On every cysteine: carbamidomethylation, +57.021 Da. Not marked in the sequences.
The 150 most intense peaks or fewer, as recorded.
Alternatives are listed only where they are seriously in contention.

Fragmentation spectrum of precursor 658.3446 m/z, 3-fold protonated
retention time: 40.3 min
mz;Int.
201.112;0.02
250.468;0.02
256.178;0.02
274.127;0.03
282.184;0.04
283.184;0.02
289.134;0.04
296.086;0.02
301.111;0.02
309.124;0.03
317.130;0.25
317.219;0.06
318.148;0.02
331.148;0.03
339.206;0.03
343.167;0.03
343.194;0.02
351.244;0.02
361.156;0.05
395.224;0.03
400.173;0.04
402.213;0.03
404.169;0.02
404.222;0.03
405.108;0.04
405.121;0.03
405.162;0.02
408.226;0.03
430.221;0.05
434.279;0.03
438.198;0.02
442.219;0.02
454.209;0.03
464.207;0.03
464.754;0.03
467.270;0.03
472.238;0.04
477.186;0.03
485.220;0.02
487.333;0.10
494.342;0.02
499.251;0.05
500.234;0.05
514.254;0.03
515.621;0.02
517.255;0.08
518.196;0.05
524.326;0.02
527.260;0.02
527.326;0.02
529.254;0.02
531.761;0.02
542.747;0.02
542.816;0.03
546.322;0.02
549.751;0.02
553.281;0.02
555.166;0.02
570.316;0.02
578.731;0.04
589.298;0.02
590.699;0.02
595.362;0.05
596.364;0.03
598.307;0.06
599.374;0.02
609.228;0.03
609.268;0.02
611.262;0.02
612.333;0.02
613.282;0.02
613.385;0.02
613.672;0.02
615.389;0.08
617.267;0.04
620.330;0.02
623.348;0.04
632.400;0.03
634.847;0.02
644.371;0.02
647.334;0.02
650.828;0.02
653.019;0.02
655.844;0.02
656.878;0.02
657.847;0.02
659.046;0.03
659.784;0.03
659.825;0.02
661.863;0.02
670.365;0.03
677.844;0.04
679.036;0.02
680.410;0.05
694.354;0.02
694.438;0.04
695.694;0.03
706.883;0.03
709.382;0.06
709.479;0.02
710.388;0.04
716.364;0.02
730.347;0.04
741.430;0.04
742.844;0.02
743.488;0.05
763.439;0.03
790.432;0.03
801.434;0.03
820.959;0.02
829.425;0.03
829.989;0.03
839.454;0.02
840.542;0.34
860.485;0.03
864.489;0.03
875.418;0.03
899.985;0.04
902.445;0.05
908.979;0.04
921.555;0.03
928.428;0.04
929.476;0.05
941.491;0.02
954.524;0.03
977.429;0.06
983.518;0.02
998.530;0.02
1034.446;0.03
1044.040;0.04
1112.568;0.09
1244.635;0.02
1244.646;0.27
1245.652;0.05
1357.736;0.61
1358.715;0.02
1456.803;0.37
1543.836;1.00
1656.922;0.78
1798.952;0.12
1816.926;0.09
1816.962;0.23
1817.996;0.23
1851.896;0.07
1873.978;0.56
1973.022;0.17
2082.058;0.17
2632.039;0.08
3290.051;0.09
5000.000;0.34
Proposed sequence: VGCLSVLCEDPKQAVAVK
Probability: 99%
Modified residues: only the fixed ones | Precursor error: -0.1 ppm | Share of listed intensity explained: 55% | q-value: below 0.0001 | Stretches of unproven order: E9-D10, A14-V15, A16-K18
Ions assigned: 274.127 [int(CL)], 289.134 [a3], 317.130 [b3], 317.219 [y3], 331.148 [int(GCL)], 361.156 [int(CLS)], 430.221 [b4], 487.333 [y5], 517.255 [b5], 518.196 [int(LCED)], 524.326 [int(PKQAV)], 542.816 [y10^2+], 595.362 [int(PKQAVA)], 596.364 [int(PKQAVA) 13C], 598.307 [b6-H2O], 615.389 [y6], 670.365 [y12-H2O^2+], 743.488 [y7], 840.542 [y8], 899.985 [y16-H2O^2+], 908.979 [y16^2+], 1244.646 [y11], 1245.652 [y11 13C], 1357.736 [y12], 1456.803 [y13], 1543.836 [y14], 1656.922 [y15], 1798.952 [y16-H2O], 1816.962 [y16], 1873.978 [y17]

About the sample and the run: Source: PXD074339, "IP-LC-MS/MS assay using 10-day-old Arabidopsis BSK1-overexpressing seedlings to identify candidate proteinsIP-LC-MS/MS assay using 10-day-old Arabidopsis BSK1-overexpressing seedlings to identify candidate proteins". Sample: Arabidopsis thaliana. Conditions of this sample: material: seedlings; time: 10 days; extract: anti-GFP immunoprecipitation. Proteolysis was carried out with trypsin. MS2 spectra: CID, acquired on timsTOF Pro.